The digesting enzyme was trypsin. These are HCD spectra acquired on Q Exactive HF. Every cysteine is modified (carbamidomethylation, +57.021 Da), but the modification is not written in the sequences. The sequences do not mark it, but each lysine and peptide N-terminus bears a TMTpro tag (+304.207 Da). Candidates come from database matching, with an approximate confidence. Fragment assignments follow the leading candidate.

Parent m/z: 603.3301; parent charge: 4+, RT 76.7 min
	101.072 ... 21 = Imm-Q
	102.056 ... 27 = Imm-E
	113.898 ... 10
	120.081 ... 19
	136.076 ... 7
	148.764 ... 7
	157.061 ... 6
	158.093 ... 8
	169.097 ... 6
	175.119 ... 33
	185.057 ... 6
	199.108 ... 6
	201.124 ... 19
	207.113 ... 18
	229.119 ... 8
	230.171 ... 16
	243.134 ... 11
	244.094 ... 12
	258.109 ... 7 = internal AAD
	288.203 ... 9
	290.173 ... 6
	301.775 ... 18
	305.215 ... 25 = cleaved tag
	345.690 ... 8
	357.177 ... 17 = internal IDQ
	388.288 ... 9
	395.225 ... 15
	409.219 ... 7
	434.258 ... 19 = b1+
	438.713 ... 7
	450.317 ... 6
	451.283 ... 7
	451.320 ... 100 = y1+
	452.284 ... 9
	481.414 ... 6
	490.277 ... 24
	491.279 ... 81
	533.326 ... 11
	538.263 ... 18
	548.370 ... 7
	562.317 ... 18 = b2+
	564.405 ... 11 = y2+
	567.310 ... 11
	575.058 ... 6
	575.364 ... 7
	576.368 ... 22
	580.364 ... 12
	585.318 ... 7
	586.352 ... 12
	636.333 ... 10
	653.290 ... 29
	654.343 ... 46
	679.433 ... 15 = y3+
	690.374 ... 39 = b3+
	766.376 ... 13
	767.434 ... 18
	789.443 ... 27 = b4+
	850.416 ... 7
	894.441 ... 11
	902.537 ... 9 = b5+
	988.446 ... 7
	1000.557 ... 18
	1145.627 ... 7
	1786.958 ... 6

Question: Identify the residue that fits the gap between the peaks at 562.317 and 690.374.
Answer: Measured gap 128.057 versus residue mass 128.059: a match to glutamine (Q).

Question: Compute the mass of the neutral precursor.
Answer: Neutral mass = 4 × (m/z − 1.00728) = 2409.291 Da.

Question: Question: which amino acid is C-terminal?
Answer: Lysine, i.e. K.

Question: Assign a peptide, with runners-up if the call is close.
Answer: EQQVIDQLAADSEDLK
Estimated confidence: confident

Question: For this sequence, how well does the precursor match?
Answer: Error in ppm: +1.2 (calculated m/z 603.3294).